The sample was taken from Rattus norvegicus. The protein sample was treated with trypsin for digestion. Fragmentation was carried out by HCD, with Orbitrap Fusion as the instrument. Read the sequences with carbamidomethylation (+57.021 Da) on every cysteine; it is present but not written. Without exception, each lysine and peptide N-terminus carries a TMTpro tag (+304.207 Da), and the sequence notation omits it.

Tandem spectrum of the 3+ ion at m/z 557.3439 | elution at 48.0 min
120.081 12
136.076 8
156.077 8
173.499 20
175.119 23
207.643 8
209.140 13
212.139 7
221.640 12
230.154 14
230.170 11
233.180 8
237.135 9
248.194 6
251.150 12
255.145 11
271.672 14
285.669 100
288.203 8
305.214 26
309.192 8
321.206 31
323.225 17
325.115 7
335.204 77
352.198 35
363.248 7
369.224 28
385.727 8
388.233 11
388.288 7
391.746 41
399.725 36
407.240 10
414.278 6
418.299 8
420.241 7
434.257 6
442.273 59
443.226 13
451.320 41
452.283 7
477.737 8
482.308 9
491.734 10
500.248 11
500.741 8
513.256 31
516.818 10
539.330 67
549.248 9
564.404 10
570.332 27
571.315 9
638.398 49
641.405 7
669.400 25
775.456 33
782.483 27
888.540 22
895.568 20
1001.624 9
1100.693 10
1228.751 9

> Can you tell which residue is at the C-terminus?
Arginine, i.e. R.

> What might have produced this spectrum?
  HQVLLHVGLPPR (confidence 99%)

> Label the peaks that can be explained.
175.12	y1+
209.14	int. HV-CO
221.64	b1++
237.14	int. HV
251.15	int. LH
255.15	y2-NH3+
285.67	b2++
305.21	tag ion
335.20	b3++
352.20	y3-NH3+
369.22	y3+
388.23	y7++
391.75	b4++
407.24	int. LHVG
414.28	a1+
442.27	b1+
482.31	y4+
516.82	b6++
539.33	y5+
570.33	b2+
638.40	y6+
641.41	a3+
669.40	b3+
775.46	y7+
782.48	b4+
888.54	y8+
895.57	b5+
1001.62	y9+
1100.69	y10+
1228.75	y11+

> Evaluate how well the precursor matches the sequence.
The error is -0.8 ppm, given a calculated m/z of 557.3444.